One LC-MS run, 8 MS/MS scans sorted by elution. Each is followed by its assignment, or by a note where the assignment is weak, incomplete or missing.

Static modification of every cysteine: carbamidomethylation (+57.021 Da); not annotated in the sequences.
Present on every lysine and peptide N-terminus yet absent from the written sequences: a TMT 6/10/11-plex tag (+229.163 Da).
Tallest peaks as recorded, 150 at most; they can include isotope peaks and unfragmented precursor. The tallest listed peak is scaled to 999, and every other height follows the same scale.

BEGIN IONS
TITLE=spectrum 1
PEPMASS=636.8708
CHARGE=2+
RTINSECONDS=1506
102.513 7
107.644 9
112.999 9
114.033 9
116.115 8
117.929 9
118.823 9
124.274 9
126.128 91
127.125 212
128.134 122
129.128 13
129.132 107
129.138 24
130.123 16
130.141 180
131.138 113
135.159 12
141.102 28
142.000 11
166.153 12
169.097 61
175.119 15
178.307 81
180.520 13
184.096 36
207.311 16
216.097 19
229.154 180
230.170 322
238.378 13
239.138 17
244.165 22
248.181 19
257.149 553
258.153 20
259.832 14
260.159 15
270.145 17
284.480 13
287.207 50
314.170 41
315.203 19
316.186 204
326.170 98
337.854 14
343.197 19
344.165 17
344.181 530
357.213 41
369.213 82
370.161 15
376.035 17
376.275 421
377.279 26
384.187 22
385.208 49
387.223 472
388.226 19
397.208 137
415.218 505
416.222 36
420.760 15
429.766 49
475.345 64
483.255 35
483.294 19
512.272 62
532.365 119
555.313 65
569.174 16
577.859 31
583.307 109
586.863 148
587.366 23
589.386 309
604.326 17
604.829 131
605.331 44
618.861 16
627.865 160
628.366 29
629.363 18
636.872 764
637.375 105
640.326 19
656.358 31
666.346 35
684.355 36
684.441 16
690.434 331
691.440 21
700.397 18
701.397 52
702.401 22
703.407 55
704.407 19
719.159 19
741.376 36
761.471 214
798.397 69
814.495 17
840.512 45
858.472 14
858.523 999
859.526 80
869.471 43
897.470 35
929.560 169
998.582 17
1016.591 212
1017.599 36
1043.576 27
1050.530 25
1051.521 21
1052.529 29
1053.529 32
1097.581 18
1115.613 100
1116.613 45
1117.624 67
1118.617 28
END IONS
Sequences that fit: no peptide assigned
Measured neutral mass: 1271.727 Da

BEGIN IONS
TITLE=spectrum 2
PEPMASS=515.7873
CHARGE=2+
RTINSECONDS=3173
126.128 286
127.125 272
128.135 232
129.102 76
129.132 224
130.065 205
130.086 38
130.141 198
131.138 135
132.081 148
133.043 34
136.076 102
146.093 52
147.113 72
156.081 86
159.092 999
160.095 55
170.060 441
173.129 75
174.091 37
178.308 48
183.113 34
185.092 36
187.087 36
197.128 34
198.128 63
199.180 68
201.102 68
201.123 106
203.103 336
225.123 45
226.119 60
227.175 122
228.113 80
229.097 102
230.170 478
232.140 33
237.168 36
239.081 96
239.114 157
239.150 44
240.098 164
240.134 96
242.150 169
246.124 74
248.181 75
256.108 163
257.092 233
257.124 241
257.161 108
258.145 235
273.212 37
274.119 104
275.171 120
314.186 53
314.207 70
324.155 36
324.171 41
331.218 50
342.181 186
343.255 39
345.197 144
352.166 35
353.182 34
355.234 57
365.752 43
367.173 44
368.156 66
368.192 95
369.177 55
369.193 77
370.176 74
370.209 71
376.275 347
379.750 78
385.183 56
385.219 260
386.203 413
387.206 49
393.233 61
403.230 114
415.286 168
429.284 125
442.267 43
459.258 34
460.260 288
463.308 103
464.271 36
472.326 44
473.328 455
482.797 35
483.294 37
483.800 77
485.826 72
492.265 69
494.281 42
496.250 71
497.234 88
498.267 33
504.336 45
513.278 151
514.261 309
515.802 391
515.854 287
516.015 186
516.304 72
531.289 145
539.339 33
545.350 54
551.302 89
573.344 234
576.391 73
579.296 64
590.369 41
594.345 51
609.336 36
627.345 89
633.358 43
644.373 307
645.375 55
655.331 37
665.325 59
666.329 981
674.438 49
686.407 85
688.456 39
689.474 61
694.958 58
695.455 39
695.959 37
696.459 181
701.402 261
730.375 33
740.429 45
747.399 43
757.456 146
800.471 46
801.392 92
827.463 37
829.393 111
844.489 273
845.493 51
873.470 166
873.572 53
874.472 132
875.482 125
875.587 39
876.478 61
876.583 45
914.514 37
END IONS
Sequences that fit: unidentified
Measured neutral mass: 1029.560 Da

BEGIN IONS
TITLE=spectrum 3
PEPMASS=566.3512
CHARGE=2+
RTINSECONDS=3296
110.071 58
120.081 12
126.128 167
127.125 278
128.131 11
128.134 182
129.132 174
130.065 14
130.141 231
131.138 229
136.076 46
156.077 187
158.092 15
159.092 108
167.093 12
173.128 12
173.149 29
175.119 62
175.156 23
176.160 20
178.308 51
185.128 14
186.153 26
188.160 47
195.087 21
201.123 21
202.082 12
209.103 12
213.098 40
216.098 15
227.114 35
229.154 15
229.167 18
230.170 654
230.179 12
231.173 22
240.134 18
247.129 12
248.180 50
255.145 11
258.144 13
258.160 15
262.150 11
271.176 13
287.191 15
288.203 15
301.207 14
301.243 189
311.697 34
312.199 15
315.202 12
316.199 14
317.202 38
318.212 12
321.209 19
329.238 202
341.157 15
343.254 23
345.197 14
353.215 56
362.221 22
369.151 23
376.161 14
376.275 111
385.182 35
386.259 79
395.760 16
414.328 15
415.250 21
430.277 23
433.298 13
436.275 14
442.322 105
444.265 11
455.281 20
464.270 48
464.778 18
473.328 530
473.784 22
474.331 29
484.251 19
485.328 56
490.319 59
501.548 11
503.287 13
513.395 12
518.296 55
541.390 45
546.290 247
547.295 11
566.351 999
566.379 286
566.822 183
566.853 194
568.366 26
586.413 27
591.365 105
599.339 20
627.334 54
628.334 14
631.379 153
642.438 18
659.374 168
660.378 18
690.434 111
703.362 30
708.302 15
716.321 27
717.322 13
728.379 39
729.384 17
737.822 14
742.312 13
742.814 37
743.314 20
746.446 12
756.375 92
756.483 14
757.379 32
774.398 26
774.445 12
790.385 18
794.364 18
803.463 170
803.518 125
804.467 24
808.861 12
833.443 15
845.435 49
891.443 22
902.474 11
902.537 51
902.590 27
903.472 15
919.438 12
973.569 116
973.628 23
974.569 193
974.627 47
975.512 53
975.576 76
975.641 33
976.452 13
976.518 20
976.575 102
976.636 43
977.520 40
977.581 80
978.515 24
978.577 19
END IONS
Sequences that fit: unknown
Measured neutral mass: 1130.688 Da

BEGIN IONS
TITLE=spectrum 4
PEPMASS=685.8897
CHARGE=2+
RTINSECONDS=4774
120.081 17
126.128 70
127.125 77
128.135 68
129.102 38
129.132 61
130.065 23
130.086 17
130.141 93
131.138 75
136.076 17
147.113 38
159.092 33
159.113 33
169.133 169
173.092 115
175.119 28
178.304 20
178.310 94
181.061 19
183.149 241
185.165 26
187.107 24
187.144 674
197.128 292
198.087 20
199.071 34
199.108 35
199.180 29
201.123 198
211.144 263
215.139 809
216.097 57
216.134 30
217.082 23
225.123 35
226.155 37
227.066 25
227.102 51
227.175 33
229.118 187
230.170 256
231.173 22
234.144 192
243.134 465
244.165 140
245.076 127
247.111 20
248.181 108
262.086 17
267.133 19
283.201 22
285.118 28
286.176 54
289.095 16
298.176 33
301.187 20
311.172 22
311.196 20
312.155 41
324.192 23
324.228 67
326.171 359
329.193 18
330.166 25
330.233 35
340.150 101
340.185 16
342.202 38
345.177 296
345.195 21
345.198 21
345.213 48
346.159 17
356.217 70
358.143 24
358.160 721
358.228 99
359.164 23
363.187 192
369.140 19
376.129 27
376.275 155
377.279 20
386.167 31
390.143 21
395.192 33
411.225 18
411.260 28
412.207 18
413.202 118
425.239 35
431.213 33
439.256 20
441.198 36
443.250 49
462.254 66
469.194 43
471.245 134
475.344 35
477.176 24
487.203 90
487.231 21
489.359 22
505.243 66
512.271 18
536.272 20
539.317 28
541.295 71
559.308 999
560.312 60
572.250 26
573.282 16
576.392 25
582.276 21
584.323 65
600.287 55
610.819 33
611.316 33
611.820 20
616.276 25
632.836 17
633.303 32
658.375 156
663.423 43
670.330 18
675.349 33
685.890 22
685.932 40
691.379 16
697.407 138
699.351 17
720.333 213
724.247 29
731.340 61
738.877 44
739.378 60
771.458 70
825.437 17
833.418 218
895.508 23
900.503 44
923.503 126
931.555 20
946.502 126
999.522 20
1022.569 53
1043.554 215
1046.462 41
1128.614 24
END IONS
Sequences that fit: none found
Measured neutral mass: 1369.765 Da

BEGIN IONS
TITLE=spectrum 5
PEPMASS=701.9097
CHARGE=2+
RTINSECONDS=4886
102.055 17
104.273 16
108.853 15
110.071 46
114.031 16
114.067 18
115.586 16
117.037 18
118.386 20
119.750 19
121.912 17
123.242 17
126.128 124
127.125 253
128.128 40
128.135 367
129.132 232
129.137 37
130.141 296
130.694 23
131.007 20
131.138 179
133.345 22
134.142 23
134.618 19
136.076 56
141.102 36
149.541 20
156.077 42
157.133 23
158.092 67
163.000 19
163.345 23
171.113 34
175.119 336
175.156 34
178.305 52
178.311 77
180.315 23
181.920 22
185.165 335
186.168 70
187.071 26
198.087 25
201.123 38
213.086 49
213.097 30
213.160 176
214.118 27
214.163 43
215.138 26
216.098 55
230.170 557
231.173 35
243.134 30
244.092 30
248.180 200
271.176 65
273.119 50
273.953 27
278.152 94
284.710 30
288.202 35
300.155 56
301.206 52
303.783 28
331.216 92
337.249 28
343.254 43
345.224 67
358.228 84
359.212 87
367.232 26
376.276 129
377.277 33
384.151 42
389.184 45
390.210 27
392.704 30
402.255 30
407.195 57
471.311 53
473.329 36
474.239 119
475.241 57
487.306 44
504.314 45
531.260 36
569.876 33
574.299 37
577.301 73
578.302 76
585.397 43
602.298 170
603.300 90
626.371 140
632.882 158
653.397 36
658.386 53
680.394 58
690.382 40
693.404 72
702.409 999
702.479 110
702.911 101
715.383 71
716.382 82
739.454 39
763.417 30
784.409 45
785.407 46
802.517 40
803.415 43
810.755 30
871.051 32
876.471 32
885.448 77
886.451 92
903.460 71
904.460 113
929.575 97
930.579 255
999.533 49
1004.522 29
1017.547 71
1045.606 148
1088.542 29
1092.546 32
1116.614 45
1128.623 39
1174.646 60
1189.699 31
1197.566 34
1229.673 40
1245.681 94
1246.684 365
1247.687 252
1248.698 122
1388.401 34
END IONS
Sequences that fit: {"EDGAISTIVLR": "95%"}
Chemical formula: C58[13C]4H108N15[15N]O20
Calculated monoisotopic mass: 1401.8030 Da
Error: +1.3 ppm
Bonds covered: 9 of 10
Measured neutral mass: 1401.805 Da
Residues the ladder does not order: I8-V9
Peak identities:
102.055	immonium E
126.128	reporter
127.125	reporter
128.128	reporter
128.135	reporter
129.132	reporter
129.137	reporter
130.141	reporter
131.138	reporter
158.092	y1-NH3
175.119	y1
230.170	cleaved tag
231.173	cleaved tag M+1
244.092	DGA internal
271.176	y2-NH3
288.202	y2
301.206	y5++
331.216	a1
359.212	b1
474.239	b2
475.241	b2 M+1
531.260	b3
574.299	a4
602.298	b4
603.300	b4 M+1
715.383	b5
784.409	b6-H2O
785.407	b6-H2O M+1
885.448	b7-H2O
903.460	b7
929.575	y9

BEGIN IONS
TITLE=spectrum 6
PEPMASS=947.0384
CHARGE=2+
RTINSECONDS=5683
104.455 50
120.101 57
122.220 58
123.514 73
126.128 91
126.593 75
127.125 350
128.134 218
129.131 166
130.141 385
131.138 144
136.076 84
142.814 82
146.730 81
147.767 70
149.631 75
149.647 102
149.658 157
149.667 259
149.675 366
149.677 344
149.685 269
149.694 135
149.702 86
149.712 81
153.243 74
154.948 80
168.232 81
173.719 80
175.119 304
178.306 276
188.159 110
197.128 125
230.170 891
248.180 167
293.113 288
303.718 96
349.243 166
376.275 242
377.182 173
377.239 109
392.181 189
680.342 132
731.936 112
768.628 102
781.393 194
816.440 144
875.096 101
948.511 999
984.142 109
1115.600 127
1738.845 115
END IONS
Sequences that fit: no peptide assigned
Measured neutral mass: 1892.062 Da

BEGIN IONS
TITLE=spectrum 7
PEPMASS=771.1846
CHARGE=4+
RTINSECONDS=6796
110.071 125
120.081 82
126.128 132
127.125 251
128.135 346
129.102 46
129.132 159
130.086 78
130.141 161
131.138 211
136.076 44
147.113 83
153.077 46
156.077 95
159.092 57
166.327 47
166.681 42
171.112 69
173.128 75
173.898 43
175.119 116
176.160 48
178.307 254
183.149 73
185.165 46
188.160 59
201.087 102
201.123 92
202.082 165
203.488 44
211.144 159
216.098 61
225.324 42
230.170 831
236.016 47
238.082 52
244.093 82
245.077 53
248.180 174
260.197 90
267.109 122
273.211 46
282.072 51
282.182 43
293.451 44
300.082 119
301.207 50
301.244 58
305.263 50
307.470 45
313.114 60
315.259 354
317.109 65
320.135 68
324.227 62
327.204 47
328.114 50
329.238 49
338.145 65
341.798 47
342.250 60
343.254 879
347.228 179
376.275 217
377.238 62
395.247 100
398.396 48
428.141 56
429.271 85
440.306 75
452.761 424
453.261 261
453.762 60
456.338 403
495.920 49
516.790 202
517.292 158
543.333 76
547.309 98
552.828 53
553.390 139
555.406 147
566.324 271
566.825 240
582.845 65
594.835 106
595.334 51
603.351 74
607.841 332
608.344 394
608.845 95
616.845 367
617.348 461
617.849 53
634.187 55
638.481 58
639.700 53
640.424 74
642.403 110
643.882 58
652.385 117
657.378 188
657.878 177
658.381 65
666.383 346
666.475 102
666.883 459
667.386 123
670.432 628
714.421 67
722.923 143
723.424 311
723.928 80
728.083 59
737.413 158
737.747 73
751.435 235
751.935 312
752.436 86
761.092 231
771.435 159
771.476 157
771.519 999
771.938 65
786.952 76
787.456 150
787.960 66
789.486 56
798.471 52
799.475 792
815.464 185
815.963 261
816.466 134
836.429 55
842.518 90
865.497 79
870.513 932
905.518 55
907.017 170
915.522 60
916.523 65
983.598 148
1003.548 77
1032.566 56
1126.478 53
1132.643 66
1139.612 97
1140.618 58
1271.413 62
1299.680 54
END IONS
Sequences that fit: unassigned
Measured neutral mass: 3080.709 Da

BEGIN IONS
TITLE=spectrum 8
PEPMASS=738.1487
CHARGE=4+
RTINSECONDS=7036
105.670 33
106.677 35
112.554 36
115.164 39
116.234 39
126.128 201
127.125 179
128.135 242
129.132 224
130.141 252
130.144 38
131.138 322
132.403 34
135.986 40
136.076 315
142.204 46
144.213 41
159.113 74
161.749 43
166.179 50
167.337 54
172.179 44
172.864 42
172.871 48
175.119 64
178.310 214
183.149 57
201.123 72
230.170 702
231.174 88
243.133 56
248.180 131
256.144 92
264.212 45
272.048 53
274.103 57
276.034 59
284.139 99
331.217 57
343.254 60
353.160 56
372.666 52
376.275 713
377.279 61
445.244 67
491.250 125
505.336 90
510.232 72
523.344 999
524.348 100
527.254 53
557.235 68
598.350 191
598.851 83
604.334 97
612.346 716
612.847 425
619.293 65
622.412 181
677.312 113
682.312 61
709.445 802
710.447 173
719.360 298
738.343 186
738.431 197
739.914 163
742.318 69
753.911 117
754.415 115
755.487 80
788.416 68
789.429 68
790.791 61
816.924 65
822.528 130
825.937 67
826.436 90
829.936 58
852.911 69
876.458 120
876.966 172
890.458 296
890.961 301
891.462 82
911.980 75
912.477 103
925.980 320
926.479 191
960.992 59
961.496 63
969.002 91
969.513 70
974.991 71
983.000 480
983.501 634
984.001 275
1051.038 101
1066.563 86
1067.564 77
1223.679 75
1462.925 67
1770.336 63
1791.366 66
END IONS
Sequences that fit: {"TCIDFKPWSGEANYISVFK": "99%"}
Chemical formula: C129[13C]12H212N27[15N]3O36S
Calculated monoisotopic mass: 2948.5715 Da
Error: -2.0 ppm
Bonds covered: 15 of 18
Protein: Meprin A subunit beta (Mep1b, Q61847)
Protein's organism: Mus musculus
Measured neutral mass: 2948.566 Da
Residues the ladder does not order: F5-K6, P7-W8, S9-G10
Peak identities:
126.128	reporter
127.125	reporter
128.135	reporter
129.132	reporter
130.141	reporter
130.144	reporter
131.138	reporter
136.076	immonium Y
201.123	IS internal
230.170	cleaved tag
231.174	cleaved tag M+1
256.144	PW-CO internal
274.103	SGE internal
284.139	PW internal
331.217	b1
376.275	y1
377.279	y1 M+1
491.250	b2
505.336	y2-H2O
523.344	y2
524.348	y2 M+1
557.235	PWSGE internal
604.334	b3
612.346	b6++
612.847	b6++ M+1
622.412	y3
709.445	y4
710.447	y4 M+1
719.360	b4
753.911	b8++
754.415	b8++ M+1
788.416	b9-H2O++
822.528	y5
825.937	b10++
826.436	b10++ M+1
890.458	b11++
890.961	b11++ M+1
891.462	b11++ M+2
925.980	b12++
926.479	b12++ M+1
983.000	b13++
983.501	b13++ M+1
984.001	b13++ M+2
1223.679	b6

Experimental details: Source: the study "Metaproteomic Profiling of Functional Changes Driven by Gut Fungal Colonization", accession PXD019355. Species: Mus musculus. Experimental condition: material: jejunal tissue. Enzymatic digestion was performed using trypsin. The measurements used Orbitrap Fusion Lumos as the mass spectrometer and HCD for fragmentation.